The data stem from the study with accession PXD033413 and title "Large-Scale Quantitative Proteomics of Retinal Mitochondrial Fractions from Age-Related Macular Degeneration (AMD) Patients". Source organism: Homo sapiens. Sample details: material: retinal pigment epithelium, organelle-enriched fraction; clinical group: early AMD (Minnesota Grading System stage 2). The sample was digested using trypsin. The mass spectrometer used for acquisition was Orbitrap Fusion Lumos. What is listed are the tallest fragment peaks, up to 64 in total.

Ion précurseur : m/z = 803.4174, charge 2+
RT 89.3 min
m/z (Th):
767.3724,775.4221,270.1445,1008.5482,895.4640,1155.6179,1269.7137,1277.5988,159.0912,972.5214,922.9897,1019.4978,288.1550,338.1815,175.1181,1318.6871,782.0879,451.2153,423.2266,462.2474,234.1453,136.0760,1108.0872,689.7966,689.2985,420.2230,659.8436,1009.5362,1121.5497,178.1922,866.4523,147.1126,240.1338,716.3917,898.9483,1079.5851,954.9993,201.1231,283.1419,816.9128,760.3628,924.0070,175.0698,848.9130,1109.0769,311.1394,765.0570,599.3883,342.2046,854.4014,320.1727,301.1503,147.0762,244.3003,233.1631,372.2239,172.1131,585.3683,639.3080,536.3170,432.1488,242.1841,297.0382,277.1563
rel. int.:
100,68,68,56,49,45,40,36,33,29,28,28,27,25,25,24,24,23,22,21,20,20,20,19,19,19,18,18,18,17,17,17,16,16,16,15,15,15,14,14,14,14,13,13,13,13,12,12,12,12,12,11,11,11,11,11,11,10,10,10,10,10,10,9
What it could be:
1) SSLYFLKPSYWSK	0.99
Chemical formula: C79H112N16O20; Monoisotopic mass: 1604.8239 Da; Share of listed intensity explained: 46%; Measured neutral mass: 1604.820 Da; Stretches of unproven order: P8-Y10
Peaks accounted for:
mz,ion
147.11,y1+
234.15,y2+
420.22,y3+
767.37,y6+
895.46,y7+
1008.55,y8+
1155.62,y9+
1318.69,y10+
659.84,y10++
716.39,y11++
175.07,b2+
288.16,b3+
451.22,b4+
270.14,b3-H2O+
147.08,a2+
423.23,a4+
201.12,int. SL
242.18,int. LK
277.16,int. LY
283.14,int. YF-CO
311.14,int. YF
136.08,imm. Y
159.09,imm. W